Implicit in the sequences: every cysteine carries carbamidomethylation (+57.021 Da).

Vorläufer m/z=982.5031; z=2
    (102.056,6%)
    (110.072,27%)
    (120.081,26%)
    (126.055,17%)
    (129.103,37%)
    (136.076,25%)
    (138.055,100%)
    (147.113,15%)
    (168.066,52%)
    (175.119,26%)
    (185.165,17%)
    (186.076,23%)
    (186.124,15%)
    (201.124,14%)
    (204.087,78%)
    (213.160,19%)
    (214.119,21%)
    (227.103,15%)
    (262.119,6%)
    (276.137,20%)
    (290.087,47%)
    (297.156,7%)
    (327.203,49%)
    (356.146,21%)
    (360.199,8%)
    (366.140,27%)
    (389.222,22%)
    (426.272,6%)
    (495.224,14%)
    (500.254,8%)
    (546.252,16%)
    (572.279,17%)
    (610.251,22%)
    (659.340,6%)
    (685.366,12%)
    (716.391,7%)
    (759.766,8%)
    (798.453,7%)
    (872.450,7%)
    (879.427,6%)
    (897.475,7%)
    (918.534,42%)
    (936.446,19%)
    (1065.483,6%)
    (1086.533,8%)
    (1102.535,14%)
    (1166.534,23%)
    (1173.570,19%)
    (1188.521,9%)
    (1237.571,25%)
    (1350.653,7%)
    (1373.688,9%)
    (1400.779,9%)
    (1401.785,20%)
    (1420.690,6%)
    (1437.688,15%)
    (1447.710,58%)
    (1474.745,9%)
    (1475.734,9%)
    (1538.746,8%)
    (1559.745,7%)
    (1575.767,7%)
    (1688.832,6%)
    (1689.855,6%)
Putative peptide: IVNVTSLATEGGLVDM(+15.99)GGSK
P(correct): 99%
Mods: oxidation on M16 | Molecular formula: C82H142N22O31S | Precursor error: -0.8 ppm | Intensity explained: 30% | Backbone bonds with an ion: 13 of 19 | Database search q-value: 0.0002 | Protein match: MAX gene-associated protein (MGA, Q8IWI9) | Residues: 2651-2670 | Neutral mass: 1962.992 Da
Annotated peaks: 147.113 [y1 +K] | 495.224 [y5] | 610.251 [y6 +D] | 879.427 [y9 +GLV] | 936.446 [y10 +G] | 1065.483 [y11 +E] | 1166.534 [y12 +T] | 1237.571 [y13 +A] | 1350.653 [y14 +L] | 1437.688 [y15 +S] | 1538.746 [y16 +T] | 213.160 [b2 +IV] | 327.203 [b3 +N] | 426.272 [b4 +V] | 129.103 [y1-H2O] | 546.252 [y6-CH4SO] | 872.450 [y10-CH4SO] | 1102.535 [y12-CH4SO] | 1173.570 [y13-CH4SO] | 1373.688 [y15-CH4SO] | 1474.745 [y16-CH4SO] | 185.165 [a2] | 102.056 [E immonium]

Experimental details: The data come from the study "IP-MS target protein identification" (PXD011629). The proteins underwent trypsin digestion. Fragmentation mode: HCD.